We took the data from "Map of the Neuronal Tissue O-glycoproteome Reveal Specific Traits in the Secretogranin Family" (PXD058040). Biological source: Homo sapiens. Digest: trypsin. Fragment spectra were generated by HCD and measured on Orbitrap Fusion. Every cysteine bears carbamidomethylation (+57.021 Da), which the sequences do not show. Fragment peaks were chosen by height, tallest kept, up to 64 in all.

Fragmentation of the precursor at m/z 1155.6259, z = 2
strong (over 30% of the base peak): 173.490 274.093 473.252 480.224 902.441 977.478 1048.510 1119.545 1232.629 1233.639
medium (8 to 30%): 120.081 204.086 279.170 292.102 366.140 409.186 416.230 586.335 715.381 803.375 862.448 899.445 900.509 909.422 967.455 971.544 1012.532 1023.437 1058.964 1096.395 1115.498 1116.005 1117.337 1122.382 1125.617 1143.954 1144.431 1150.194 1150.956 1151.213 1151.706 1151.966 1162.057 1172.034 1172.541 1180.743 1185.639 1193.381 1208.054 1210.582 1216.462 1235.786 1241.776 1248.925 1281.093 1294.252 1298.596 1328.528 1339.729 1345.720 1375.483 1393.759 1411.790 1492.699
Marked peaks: 900.509 y_9, 971.544 y_10, 1185.639 y_12, 1411.790 y_14, 899.445 b_8, 1012.532 b_9, 1125.617 b_10, 1339.729 b_12
Interpretation: SENVQDLLLLDVAPLSLGLETA, 0.45